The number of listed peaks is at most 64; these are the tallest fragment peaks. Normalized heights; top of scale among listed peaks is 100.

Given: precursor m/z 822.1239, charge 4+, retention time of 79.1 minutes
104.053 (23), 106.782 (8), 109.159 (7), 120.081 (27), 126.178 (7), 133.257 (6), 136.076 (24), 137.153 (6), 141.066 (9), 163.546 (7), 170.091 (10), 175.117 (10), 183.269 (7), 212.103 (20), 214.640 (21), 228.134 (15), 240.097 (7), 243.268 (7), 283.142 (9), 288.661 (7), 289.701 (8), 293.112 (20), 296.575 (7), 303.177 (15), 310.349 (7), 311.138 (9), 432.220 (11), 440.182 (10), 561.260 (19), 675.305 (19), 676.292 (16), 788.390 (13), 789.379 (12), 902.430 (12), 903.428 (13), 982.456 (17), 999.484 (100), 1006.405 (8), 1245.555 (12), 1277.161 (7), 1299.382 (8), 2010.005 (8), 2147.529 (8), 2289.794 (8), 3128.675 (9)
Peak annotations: 175.117: y1 +R | 303.177: y2 +Q | 432.220: y3 +E | 561.260: y4 +E | 675.305: y5 +N | 788.390: y6 +L | 902.430: y7 +N | 999.484: y8 +P | 1245.555: y10 +N[Deamidated]M | 982.456: y8-NH3 | 212.103: int(PN) | 228.134: int(NL) | 283.142: int(FY-CO) | 293.112: int(YE) | 311.138: int(FY) | 440.182: int(FYE) | 104.053: imm. M | 120.081: imm. F | 136.076: imm. Y | 903.428: y7 isotope
Leading candidate: ADNNFNKEQQN[Deamidated]AFYEILN[Deamidated]MPNLNEEQR (very weak, 15%); or ADN[Deamidated]NFNKEQQNAFYEILN[Deamidated]MPNLNEEQR (very weak, 10%); or ADNN[Deamidated]FNKEQQNAFYEILN[Deamidated]MPNLNEEQR (very weak, 10%); or ADNNFN[Deamidated]KEQQNAFYEILN[Deamidated]MPNLNEEQR (very weak, 10%)
Measured neutral mass: 3284.466 Da

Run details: The sample under study is from Mus musculus. Recorded for this sample: strain: Fh1fl/fl cell line; material: cells; genotype: wild type (Fh1 floxed); time: 48 hours culture; extract: RIME immunoprecipitation, on-bead tryptic digest. Digestion enzyme: trypsin. MS instrument: Q Exactive HF | fragmentation: HCD.